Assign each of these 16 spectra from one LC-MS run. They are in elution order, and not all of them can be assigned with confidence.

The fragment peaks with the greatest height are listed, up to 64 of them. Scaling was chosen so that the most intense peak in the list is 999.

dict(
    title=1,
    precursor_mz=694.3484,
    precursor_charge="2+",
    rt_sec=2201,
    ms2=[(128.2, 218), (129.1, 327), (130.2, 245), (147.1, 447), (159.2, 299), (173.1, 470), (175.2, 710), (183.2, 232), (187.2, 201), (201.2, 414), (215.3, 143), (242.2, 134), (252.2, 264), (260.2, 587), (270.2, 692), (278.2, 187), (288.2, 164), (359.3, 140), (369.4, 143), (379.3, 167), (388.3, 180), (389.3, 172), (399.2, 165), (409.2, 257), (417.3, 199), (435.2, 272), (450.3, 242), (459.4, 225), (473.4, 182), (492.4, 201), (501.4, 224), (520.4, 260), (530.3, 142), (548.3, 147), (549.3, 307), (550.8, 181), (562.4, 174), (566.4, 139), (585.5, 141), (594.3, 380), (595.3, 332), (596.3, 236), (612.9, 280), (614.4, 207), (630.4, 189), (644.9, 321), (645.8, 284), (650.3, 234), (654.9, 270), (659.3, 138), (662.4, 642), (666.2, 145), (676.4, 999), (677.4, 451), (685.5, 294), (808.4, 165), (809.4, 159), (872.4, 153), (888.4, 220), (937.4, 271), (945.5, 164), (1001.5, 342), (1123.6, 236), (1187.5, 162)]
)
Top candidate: VTSVQ[Deamidated]EM[Oxidation]HAQIK
Reliability: high
Ions assigned:
270.2 b3-H2O
260.2 y2
173.1 a2
147.1 y1
201.2 b2
594.3 y10^2+
1001.5 y8
129.1 y1-H2O
644.9 y11^2+
685.5 precursor-H2O^2+
459.4 y4
501.4 y8^2+
550.8 y9^2+
388.3 y3
288.2 b3
1187.5 y10
872.4 y7
359.3 a4
242.2 y2-H2O

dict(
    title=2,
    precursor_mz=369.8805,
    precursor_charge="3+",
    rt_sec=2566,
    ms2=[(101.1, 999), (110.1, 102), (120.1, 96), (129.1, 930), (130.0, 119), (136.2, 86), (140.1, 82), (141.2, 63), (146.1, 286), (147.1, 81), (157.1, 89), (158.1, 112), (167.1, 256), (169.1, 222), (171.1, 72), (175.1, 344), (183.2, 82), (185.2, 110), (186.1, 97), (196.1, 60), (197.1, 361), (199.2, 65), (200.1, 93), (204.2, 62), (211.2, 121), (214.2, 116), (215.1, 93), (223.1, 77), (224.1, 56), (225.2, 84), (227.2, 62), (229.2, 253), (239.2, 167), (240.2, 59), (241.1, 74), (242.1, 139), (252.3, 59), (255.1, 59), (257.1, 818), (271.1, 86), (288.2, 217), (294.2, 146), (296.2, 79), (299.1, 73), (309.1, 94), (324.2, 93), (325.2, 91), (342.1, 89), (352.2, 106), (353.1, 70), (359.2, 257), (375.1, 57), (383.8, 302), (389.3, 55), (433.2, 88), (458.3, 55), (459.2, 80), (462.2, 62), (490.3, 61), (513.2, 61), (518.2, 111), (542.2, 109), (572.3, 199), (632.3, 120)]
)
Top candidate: ELVH[Carbamidomethyl]NVALR
Reliability: medium
Ions assigned:
175.1 y1
383.8 y6^2+
359.2 y3
288.2 y2
572.3 y5
158.1 y1-NH3
324.2 b3-H2O
157.1 y1-H2O
342.1 b3
433.2 y7^2+
271.1 y2-NH3
225.2 b2-H2O
458.3 y4

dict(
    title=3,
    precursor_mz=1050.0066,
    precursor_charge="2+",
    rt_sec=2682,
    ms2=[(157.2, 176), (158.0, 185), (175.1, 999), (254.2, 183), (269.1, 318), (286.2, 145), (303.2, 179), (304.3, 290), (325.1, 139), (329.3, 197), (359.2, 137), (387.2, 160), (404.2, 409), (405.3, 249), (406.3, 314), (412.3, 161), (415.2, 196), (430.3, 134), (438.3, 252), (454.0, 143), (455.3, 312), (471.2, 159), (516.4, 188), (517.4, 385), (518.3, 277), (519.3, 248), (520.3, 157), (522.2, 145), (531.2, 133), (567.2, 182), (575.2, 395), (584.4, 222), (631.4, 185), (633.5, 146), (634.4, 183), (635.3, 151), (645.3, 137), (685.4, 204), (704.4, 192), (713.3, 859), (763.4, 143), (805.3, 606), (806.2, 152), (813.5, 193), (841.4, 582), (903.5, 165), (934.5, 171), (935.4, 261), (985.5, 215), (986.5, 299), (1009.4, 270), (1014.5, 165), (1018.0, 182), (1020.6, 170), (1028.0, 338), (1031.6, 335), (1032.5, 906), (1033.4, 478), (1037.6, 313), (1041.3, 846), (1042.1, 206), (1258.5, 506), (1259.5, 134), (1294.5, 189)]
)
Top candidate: ALNREEQPVQETEQE[Methyl]ER
Reliability: medium
Other contenders: ALNREEQPVQETEQEE[Methyl]R - very low
Positional isomers that this scan does not fully resolve.
Ions assigned (first sequence):
175.1 y1
713.3 b6
1041.3 precursor-H2O^2+
805.3 y6
841.4 b7
1258.5 y10
575.2 y4
1037.6 b9
455.3 b4
304.3 y2
438.3 b4-NH3
584.4 b5
813.5 a7
704.4 y5
1294.5 b11
567.2 b5-NH3
157.2 a2 or y1-H2O
934.5 y7
1020.6 b9-NH3
1014.5 y16^2+
806.2 y6 isotope
1259.5 y10 isotope

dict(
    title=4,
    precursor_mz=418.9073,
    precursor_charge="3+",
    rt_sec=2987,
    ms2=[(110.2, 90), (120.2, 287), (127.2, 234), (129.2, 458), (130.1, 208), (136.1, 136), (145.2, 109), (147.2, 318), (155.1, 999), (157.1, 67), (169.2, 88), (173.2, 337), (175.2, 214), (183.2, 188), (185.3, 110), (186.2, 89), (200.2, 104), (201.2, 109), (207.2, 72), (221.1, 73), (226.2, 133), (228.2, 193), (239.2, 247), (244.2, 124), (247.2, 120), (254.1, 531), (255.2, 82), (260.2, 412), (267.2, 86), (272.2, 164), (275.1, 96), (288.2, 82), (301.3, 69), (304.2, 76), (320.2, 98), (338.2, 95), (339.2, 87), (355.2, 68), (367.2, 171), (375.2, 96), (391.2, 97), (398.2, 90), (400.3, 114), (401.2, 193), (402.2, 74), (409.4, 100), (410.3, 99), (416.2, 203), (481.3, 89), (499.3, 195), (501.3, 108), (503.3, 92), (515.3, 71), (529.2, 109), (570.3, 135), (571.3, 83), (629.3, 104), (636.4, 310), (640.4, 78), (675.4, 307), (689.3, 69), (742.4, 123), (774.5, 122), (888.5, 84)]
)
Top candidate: [Delta:H(2)C(2)]-AGVLNVGDKDLK
Reliability: fairly high
Ions assigned:
155.1 b2
254.1 b3
129.2 y1-H2O
260.2 y2
147.2 y1
675.4 y6
367.2 b4
226.2 a3
774.5 y7
501.3 y9^2+
375.2 y3
338.2 y6^2+
503.3 y4
481.3 b5
888.5 y8

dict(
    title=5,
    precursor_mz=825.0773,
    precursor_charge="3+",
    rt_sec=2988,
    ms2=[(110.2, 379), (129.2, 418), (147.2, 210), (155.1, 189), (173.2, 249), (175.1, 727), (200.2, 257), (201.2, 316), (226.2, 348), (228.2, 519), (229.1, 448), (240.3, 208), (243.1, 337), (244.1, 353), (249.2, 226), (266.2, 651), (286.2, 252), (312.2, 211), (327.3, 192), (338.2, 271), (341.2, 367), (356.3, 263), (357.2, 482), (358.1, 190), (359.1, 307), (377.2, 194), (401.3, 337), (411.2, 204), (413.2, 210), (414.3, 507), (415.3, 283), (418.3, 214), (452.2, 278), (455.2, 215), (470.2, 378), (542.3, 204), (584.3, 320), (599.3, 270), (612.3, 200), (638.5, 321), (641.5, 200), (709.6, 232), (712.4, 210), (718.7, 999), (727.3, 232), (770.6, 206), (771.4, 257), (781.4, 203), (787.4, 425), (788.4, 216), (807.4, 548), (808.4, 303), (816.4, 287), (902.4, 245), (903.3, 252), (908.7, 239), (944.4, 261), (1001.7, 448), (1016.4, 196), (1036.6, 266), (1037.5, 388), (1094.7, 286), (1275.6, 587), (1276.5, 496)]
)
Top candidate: GDIDANAFQHKPYLDQ[Deamidated]QIKDR
Reliability: low
Other contenders: GDIDANAFQHKPYLDQQ[Deamidated]IKDR - low
Positional isomers that this scan does not fully resolve.
Ions assigned (first sequence):
175.1 y1
266.2 y4^2+
1001.7 y16^2+
787.4 b8-NH3
110.2 H immonium
401.3 b4
1094.7 y18^2+
452.2 y7^2+
599.3 b11^2+
944.4 y15^2+
771.4 y12^2+ or y6-NH3
903.3 y7
286.2 b3
173.2 b2
418.3 y3
1016.4 y8
155.1 b2-H2O

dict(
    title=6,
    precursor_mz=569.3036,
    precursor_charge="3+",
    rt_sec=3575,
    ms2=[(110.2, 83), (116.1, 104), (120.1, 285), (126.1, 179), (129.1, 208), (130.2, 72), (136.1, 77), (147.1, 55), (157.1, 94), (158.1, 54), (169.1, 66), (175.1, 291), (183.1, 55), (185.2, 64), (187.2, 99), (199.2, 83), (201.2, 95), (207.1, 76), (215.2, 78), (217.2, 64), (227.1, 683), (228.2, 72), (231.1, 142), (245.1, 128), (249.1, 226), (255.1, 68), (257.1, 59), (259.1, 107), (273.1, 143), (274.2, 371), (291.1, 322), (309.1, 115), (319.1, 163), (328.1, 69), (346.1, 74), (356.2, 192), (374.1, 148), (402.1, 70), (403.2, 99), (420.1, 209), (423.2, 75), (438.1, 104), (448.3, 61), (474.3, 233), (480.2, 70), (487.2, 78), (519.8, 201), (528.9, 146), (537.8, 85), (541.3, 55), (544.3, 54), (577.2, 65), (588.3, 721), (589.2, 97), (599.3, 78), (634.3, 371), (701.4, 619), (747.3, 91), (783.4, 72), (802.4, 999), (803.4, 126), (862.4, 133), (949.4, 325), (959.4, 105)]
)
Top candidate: no reliable match

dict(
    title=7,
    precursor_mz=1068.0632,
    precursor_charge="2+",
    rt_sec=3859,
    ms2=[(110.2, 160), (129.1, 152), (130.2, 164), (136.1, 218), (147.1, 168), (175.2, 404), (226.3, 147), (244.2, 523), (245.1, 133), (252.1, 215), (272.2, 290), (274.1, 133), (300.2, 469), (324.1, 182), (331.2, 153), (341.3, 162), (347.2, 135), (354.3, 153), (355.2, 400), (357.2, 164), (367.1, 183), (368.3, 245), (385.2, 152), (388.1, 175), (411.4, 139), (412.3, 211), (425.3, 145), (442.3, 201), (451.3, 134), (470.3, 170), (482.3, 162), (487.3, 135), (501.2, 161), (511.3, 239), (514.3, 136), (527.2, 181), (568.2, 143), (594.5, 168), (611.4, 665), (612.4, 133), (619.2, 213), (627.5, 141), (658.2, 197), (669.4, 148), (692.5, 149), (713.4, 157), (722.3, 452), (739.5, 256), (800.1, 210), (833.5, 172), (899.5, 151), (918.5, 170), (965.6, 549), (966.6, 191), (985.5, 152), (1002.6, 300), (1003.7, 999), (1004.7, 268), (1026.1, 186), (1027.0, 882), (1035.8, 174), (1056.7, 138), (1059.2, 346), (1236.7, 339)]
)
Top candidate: GEILGGMAAVE[Methyl]QPEKPAAQPK
Reliability: fairly high
Ions assigned:
611.4 y6
965.6 y9
244.2 y2
300.2 b3
355.2 y3-NH3
1059.2 precursor-H2O^2+
1236.7 y11
272.2 a3
739.5 y7
442.3 a5
658.2 b7
966.6 y9 isotope
527.2 b6
833.5 y16^2+
918.5 y18^2+
470.3 b5
147.1 y1
354.3 y3-H2O
129.1 y1-H2O
385.2 a4
899.5 b10
425.3 y4-H2O
514.3 y5
612.4 y6 isotope

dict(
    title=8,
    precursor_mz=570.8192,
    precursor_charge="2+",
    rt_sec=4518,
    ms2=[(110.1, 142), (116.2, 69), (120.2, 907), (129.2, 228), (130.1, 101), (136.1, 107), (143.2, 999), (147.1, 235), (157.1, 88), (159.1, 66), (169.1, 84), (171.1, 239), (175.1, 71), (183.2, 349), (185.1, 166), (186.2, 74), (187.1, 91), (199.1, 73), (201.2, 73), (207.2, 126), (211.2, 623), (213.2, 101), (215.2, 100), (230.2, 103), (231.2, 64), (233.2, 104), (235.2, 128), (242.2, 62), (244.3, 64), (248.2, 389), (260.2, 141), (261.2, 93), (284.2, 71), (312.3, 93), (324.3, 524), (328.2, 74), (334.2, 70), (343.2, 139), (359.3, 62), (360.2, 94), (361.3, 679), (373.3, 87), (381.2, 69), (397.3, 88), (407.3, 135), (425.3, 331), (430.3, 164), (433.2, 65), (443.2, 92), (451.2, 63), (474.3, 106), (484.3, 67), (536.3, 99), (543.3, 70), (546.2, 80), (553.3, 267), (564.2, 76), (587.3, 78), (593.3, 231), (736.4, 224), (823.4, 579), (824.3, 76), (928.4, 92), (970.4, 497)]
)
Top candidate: GIFSE[Methyl]YGLLK
Reliability: fairly high
Ions assigned:
143.2 a2
120.2 F immonium
823.4 y7
970.4 y8
171.1 b2
147.1 y1
593.3 y5
129.2 y1-H2O
736.4 y6
430.3 y4
260.2 y2
136.1 Y immonium
373.3 y3
824.3 y7 isotope
242.2 y2-H2O

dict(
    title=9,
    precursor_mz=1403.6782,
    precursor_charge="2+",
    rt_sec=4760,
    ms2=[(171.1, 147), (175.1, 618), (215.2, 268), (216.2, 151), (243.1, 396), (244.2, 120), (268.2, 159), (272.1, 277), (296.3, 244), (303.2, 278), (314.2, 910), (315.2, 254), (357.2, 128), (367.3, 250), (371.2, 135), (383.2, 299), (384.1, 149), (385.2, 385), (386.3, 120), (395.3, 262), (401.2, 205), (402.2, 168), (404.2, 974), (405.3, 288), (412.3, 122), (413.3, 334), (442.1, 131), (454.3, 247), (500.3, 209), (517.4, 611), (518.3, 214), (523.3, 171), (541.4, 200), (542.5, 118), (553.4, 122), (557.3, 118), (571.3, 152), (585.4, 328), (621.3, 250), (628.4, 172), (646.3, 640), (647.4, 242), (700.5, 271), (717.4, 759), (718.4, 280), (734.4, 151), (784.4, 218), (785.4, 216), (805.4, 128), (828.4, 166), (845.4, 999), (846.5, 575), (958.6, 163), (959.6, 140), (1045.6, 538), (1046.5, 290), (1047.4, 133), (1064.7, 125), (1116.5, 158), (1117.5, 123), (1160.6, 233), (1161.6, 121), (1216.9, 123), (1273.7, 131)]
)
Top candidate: ELAVQSANSTNSQSDLDSIQAEITQR picked at isotope +1
Reliability: very low
Other contenders: ELAVQ[Deamidated]SANSTNSQSDLDSIQAEITQR - very low; ELAVQSANSTN[Deamidated]SQSDLDSIQAEITQR - very low; ELAVQSAN[Deamidated]STNSQSDLDSIQAEITQR - very low
Ions assigned (first sequence):
845.4 y7
404.2 y3
314.2 b3
717.4 y6
646.3 y5
175.1 y1
517.4 y4
846.5 y7 isotope
1045.6 y9
243.1 b2
385.2 a4
413.3 b4
1046.5 y9 isotope
405.3 y3 isotope
718.4 y6 isotope
303.2 y2
215.2 a2
395.3 b4-H2O
647.4 y5 isotope
1160.6 y10
518.3 y4 isotope
541.4 b5
628.4 b6
523.3 b5-H2O
828.4 y7-NH3
958.6 y8
1273.7 y11
1161.6 y10 isotope

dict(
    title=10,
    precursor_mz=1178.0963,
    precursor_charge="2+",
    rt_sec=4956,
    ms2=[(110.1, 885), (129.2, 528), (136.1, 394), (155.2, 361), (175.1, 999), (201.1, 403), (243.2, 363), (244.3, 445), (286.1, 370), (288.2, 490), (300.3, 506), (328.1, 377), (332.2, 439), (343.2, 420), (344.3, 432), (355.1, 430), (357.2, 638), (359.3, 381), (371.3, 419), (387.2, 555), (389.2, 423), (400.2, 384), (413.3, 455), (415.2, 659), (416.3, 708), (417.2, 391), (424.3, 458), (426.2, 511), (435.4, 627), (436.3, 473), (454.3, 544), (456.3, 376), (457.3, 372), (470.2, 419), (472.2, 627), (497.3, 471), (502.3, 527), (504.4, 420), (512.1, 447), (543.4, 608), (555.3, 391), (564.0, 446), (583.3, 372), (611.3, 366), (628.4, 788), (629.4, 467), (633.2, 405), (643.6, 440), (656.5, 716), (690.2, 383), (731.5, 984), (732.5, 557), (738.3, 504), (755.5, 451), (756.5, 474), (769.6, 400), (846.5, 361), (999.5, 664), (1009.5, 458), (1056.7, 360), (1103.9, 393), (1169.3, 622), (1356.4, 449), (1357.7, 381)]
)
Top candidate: KDLDAIVNEPLHYDWEQLR picked at isotope +1
Reliability: high
Ions assigned:
175.1 y1
731.5 y5
110.1 H immonium
656.5 b6
416.3 y3
999.5 y16^2+
357.2 b3
472.2 b4
543.4 b5
732.5 y5 isotope
288.2 y2
1009.5 y7
755.5 b7
244.3 b2
136.1 Y immonium
846.5 y6

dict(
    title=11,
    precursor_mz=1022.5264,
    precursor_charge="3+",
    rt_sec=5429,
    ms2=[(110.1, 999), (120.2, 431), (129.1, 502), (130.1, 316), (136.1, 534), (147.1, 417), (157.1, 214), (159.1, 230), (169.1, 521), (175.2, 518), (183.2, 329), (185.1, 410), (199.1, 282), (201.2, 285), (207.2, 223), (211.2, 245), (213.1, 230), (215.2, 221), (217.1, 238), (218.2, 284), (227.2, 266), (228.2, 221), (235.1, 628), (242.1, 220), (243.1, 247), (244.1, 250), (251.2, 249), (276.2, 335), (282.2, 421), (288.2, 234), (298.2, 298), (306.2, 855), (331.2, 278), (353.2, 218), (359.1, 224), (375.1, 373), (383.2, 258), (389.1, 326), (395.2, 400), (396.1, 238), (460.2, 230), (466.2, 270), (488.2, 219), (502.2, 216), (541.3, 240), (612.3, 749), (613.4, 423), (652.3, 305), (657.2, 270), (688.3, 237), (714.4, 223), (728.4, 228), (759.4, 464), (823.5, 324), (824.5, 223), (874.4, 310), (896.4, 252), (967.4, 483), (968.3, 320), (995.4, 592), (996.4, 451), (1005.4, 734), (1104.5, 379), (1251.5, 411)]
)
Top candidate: RFFEQMGVPTHLSDYGLDGSTIPALLAK picked at isotope +2
Reliability: low
Ions assigned:
110.1 H immonium
612.3 y6
995.4 b8
136.1 Y immonium
129.1 a1 or y1-H2O
996.4 b8 isotope
120.2 F immonium
147.1 y1
276.2 a2
823.5 b14^2+
874.4 b24^3+
218.2 y2
331.2 y3
896.4 b7 or y9-NH3

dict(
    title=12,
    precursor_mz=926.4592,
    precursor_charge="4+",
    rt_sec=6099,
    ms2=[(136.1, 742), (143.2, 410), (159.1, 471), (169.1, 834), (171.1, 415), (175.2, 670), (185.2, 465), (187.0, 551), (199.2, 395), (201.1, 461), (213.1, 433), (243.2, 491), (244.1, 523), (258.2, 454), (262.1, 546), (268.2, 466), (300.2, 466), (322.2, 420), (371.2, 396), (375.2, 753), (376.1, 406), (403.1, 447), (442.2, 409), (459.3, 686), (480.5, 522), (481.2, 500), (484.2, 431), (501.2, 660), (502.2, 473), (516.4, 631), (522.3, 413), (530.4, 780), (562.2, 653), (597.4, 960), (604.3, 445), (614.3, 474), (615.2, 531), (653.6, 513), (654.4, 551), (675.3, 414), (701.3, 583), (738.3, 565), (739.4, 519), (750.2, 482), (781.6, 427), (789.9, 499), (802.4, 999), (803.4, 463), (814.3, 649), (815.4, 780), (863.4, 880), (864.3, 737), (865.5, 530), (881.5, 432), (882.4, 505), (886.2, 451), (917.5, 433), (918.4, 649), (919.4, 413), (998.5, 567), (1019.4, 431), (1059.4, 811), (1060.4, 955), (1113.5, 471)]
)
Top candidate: MQTHHDLPVPAVSEGELVAEGYDLDALLNQHFR picked at isotope +1
Reliability: fairly high
Ions assigned:
863.4 b7
1059.4 b9
530.4 b9^2+
136.1 Y immonium
459.3 y3
175.2 y1
814.3 y6
701.3 y5
998.5 y8
750.2 b6
1113.5 y9
322.2 y2

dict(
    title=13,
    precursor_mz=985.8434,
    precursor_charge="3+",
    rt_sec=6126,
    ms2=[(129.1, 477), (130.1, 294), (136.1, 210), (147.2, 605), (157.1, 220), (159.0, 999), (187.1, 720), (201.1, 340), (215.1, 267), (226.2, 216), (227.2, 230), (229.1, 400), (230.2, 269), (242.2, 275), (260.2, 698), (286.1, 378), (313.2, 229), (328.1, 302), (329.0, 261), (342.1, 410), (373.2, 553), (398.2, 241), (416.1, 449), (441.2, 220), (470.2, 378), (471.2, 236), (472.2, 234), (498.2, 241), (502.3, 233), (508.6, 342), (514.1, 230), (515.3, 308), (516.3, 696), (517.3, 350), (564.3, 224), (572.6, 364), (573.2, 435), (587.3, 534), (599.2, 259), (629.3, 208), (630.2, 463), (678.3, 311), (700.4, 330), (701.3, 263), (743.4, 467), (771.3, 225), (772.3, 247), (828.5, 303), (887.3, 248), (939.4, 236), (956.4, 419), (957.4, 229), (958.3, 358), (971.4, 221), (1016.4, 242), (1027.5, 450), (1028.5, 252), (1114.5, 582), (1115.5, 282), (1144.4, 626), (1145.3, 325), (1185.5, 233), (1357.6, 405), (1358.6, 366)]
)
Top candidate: SVNDVKEDEQILDIGDASAQQLAE[Methyl]ILK
Reliability: fairly high
Ions assigned:
159.0 a2
187.1 b2 or y3^2+
260.2 y2
516.3 y4
1144.4 b10
147.2 y1
1114.5 y10
373.2 y3
587.3 y5
129.1 y1-H2O
743.4 b13^2+
1027.5 y9
416.1 b4
573.2 b10^2+
956.4 y8
1357.6 y13
1358.6 y13 isotope
508.6 b9^2+
700.4 y6
1145.3 b10 isotope
515.3 b5
828.5 y7
1115.5 y10 isotope
242.2 y2-H2O
1028.5 y9 isotope
887.3 b8
772.3 b7
1016.4 b9
498.2 y4-H2O or b5-NH3
398.2 b4-H2O
939.4 y8-NH3
1185.5 y11 or b22^2+
957.4 y8 isotope
629.3 b11^2+

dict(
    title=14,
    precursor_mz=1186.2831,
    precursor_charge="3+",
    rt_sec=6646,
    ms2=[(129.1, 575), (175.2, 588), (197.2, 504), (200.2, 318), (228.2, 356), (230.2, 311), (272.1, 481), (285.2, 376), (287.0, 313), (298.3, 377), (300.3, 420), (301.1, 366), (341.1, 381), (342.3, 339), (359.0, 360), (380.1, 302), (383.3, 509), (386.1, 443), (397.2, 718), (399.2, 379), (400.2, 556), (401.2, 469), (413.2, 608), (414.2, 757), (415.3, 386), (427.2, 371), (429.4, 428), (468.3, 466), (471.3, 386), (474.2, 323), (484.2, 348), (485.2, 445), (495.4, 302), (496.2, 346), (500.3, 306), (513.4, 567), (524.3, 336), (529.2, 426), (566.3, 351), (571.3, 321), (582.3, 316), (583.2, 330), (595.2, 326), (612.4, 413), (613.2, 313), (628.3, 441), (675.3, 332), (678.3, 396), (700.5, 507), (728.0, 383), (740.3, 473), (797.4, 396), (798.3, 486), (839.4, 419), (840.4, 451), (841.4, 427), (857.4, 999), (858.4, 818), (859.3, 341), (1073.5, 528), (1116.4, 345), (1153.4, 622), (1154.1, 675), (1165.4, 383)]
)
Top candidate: VNGELVDASDLIENDATLSIITAKDEEGLEIIR picked at isotope +1
Reliability: fairly high
Ions assigned:
175.2 y1
513.4 b5
400.2 b4
1073.5 y9
700.5 y6
798.3 b8
612.4 b6

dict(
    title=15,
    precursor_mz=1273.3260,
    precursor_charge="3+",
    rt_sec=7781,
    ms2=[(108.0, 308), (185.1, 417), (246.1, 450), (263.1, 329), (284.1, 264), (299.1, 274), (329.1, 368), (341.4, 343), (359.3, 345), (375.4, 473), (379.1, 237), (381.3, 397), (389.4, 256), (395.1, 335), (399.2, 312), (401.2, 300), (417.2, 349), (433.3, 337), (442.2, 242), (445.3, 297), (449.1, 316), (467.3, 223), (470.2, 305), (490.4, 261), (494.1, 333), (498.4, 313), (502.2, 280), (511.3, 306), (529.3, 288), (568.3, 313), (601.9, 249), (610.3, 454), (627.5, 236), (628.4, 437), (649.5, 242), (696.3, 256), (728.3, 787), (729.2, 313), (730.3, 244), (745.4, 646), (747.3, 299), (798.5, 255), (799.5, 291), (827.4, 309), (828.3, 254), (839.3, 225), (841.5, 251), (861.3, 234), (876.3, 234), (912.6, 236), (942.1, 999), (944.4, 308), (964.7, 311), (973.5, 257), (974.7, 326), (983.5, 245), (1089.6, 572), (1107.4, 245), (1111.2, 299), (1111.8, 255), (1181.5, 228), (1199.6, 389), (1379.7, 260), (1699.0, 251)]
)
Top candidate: none found

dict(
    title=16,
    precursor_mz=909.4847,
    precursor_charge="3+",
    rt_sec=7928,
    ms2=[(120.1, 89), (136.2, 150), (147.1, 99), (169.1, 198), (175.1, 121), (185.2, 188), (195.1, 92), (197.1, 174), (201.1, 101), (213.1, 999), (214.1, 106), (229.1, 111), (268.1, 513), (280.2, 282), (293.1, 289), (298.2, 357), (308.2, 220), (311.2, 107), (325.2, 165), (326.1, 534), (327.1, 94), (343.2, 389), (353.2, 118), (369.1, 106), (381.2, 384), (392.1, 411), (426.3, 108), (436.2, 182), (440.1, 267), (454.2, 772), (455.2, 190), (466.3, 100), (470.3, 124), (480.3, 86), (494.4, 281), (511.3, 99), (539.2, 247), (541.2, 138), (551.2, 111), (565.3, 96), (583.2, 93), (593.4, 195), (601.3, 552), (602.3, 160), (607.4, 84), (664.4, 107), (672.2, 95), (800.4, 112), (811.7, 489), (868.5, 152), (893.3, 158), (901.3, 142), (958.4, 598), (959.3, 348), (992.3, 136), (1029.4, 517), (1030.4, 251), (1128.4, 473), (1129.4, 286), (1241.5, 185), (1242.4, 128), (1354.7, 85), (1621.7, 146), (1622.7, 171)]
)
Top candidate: [Delta:H(2)C(2)]-EGLQFYEVIPVALIVAGTQMATGHR
Reliability: fairly high
Ions assigned:
213.1 b2
454.2 b4
958.4 y9
601.3 b5
326.1 b3
1029.4 y10
811.7 y16^2+
1128.4 y11
298.2 a3
959.3 y9 isotope
1129.4 y11 isotope
1030.4 y10 isotope
308.2 b3-H2O
455.2 b4 isotope
185.2 y3^2+
1241.5 y12
436.2 b4-H2O
602.3 b5 isotope
893.3 b7
868.5 y17^2+
901.3 y8
541.2 y5
992.3 b8
1242.4 y12 isotope
470.3 y4
175.1 y1
800.4 y7
369.1 y3
672.2 y6
583.2 b5-H2O
195.1 b2-H2O
120.1 F immonium
1354.7 y13

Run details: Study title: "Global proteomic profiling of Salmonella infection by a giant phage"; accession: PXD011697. The sample is from Salmonella phage SPN3US. Experimental condition: material: cells; medium: M9CA medium with glucose. The peptides come from proteins digested with trypsin. Instrument for these spectra: Orbitrap Fusion Lumos. Low-resolution MS/MS; allow 0.5 m/z on fragment masses.